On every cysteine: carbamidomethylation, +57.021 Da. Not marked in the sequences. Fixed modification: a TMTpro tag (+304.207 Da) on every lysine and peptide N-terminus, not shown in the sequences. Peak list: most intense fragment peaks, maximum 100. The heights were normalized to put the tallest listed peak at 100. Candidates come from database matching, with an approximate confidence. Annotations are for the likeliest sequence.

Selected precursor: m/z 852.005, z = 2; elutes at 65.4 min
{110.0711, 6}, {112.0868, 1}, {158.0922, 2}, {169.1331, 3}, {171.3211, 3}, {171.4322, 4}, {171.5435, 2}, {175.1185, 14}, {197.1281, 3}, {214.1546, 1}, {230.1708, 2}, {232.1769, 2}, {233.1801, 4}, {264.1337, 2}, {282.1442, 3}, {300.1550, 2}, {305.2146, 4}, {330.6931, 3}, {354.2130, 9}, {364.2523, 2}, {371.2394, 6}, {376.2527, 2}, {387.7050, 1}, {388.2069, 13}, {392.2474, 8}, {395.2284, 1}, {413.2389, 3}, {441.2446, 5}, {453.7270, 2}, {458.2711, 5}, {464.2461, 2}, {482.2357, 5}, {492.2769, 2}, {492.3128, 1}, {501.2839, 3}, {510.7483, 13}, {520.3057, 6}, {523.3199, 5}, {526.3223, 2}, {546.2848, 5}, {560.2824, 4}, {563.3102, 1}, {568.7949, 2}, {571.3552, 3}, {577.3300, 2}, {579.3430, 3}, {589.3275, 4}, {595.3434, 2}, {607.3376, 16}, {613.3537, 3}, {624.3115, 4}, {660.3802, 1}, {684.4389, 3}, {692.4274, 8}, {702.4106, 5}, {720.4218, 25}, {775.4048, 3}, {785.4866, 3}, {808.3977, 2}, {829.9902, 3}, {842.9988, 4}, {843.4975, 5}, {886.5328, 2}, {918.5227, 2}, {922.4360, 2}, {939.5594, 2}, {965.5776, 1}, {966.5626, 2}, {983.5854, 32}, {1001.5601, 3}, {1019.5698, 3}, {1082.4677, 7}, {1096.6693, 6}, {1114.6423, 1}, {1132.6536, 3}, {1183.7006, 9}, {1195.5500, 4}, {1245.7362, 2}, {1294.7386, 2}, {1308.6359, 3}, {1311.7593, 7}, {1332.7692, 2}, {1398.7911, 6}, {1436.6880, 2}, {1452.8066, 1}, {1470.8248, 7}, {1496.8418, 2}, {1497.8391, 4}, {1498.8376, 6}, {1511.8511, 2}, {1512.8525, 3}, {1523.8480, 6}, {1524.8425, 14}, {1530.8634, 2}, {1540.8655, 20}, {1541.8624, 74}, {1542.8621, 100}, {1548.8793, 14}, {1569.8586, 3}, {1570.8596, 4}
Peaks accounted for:
m/z 175.1185: y1
m/z 371.2394: y3
m/z 458.2711: y4
m/z 571.3552: y5
m/z 684.4389: y6
m/z 785.4866: y7
m/z 886.5328: y8
m/z 983.5854: y9
m/z 1096.6693: y10
m/z 1183.7006: y11
m/z 1311.7593: y12
m/z 392.2474: b1
m/z 520.3057: b2
m/z 607.3376: b3
m/z 720.4218: b4
m/z 918.5227: b6
m/z 1019.5698: b7
m/z 1132.6536: b8
m/z 1245.7362: b9
m/z 1332.7692: b10
m/z 158.0922: y1-NH3
m/z 354.2130: y3-NH3
m/z 441.2446: y4-NH3
m/z 965.5776: y9-H2O
m/z 966.5626: y9-NH3
m/z 1294.7386: y12-NH3
m/z 589.3275: b3-H2O
m/z 702.4106: b4-H2O
m/z 1001.5601: b7-H2O
m/z 1114.6423: b8-H2O
m/z 1511.8511: b12-NH3
m/z 364.2523: a1
m/z 492.3128: a2
m/z 579.3430: a3
m/z 692.4274: a4
m/z 842.9988: parent-H2O++
m/z 843.4975: parent-NH3++
m/z 282.1442: internal PTT-H2O
m/z 300.1550: internal PTT
m/z 413.2389: internal LPTT
m/z 526.3223: internal PTTLL
m/z 613.3537: internal PTTLLS
m/z 112.0868: Imm-R-NH3
m/z 305.2146: cleaved tag
m/z 1512.8525: b12-NH3 isotope
Best candidate: SQSLPTTLLSPVR - 0.99
Modified residues: only the fixed ones
Chemical formula: C69[13C]7H132N18[15N]2O23
Share of listed intensity explained: 37%
Bonds covered: 11 of 12
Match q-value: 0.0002
Protein: Protein ITPRID2 (ITPRID2, P28290)
Protein's organism: Homo sapiens
Neutral mass: 1701.995 Da
Residues the ladder does not order: P11-V12

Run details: This one is from Homo sapiens. Experimental condition: material: cells. Proteins were digested with trypsin. Precursors were fragmented using HCD.